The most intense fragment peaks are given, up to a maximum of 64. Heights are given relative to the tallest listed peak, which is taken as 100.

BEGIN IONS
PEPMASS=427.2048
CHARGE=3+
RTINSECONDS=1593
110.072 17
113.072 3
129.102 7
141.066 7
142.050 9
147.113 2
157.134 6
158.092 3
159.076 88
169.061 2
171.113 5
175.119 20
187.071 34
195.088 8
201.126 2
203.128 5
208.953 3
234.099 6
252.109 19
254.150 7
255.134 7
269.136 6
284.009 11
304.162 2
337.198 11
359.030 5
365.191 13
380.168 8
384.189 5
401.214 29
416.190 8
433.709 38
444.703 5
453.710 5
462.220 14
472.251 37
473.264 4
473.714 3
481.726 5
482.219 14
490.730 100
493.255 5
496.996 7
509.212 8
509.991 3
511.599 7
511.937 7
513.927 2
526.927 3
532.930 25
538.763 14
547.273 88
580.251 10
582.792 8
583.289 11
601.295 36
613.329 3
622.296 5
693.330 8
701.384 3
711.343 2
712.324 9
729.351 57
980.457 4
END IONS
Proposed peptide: N[Deamidated]ALGGHQEAPER
How sure: 99%
Modified residues: deamidation on N1
Monoisotopic mass: 1278.5953 Da
Share of listed intensity explained: 77%
Backbone bonds with an ion: 11 of 11
Residues whose order the peaks leave open: none
Peak labels: 175.119 -> y1 +R, 304.162 -> y2 +E, 401.214 -> y3 +P, 472.251 -> y4 +A, 601.295 -> y5 +E, 729.351 -> y6 +Q, 433.709 -> y7²⁺ +H, 462.220 -> y8²⁺ +G, 980.457 -> y9 +G, 490.730 -> y9²⁺, 547.273 -> y10²⁺ +L, 582.792 -> y11²⁺ +A, 187.071 -> b2 +N[Deamidated]A, 158.092 -> y1-NH3, 384.189 -> y3-NH3, 583.289 -> y5-H2O, 711.343 -> y6-H2O, 712.324 -> y6-NH3, 453.710 -> y8-NH3²⁺, 481.726 -> y9-H2O²⁺, 482.219 -> y9-NH3²⁺, 538.763 -> y10-NH3²⁺, 169.061 -> b2-H2O, 159.076 -> a2, 171.113 -> LG internal, 195.088 -> GH internal, 252.109 -> GGH internal, 365.191 -> LGGH internal, 380.168 -> GGHQ internal, 110.072 -> immonium H

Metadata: Species: Homo sapiens. Protein cleavage by trypsin. Fragmentation was done with HCD.